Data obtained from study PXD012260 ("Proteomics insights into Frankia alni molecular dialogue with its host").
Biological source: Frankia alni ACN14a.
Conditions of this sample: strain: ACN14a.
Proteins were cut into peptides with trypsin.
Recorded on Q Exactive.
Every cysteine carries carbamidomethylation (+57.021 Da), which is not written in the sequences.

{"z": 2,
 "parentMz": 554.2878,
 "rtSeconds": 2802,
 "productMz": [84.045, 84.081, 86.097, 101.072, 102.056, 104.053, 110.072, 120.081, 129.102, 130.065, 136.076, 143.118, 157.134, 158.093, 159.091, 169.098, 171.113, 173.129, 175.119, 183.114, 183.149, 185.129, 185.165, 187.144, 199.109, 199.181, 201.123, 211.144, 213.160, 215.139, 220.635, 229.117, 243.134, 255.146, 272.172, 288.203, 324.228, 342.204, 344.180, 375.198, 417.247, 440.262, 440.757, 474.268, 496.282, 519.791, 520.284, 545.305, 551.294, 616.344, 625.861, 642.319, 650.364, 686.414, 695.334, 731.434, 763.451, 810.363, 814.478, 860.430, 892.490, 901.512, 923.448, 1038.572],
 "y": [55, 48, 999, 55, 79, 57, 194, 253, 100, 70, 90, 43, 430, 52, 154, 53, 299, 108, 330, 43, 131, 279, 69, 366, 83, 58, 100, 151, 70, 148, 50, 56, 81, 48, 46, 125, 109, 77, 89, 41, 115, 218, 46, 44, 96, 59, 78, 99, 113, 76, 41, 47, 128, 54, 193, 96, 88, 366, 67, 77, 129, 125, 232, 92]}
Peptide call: ALIDYDELR
How sure: 99%
Mods: none
Formula: C49H78N12O17
Share of listed intensity explained: 41%
From protein: N(4)-bis(aminopropyl)spermidine synthase C-terminal domain-containing protein (FRAAL5006, Q0RFU5)
Location: 104-112
Annotation:
mz,ion
86.10,imm(L/I)
157.13,a2
810.36,y6
175.12,y1
185.13,b2
923.45,y7
695.33,y5
288.20,y2
417.25,y3
136.08,imm(Y)
102.06,imm(E)
342.20,int(LID)
84.05,imm(E-H2O)
158.09,y1-NH3